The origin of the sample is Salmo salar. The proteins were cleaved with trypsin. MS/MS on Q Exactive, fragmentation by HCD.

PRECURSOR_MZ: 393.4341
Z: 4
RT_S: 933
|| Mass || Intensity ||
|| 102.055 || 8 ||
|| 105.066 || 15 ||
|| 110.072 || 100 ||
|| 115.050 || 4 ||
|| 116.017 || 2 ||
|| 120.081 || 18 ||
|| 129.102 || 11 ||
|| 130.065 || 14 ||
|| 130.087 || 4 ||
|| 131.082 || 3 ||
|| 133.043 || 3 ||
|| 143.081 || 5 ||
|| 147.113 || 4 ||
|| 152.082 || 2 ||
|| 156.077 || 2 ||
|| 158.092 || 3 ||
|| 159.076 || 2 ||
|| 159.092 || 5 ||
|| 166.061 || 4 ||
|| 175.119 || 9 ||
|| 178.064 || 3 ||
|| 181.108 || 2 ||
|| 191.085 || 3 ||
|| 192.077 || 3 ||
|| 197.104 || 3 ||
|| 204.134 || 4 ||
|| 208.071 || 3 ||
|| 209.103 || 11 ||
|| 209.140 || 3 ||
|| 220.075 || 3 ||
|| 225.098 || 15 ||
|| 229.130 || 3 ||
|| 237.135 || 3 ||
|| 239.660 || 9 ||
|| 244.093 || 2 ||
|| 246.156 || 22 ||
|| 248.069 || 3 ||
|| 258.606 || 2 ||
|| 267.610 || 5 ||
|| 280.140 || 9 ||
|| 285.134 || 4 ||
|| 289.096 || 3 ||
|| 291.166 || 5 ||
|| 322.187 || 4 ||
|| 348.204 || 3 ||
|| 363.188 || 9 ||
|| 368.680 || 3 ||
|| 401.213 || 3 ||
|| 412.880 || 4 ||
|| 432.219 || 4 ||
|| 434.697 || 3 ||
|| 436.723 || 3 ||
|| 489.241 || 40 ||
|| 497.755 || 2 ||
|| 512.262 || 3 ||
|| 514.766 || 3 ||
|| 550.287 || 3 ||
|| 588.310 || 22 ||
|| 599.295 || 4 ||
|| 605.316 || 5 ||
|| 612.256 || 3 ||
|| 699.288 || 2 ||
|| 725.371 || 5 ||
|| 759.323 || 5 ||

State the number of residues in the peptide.
15 amino acid residues.

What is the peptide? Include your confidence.
SC[+57.0215]SHAGVFHVGGEAR [confident]

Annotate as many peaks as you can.
y1: 175.12
y2: 246.16
y4: 432.22
y5: 489.24
y6: 588.31
y7: 725.37
y7++: 363.19
y8++: 436.72
y10++: 514.77
y11++: 550.29
y12+++: 412.88
b2: 248.07
b7: 699.29
y1-NH3: 158.09
y2-NH3: 229.13
a2: 220.08
internal-GG: 115.05
internal-HA-CO: 181.11
internal-SH-CO: 197.10
internal-HA: 209.10
internal-HV-CO: 209.14
internal-SH: 225.10
internal-HV: 237.14
internal-GGE: 244.09
internal-FH: 285.13
imm E: 102.06
imm H: 110.07
imm F: 120.08
imm C(cam): 133.04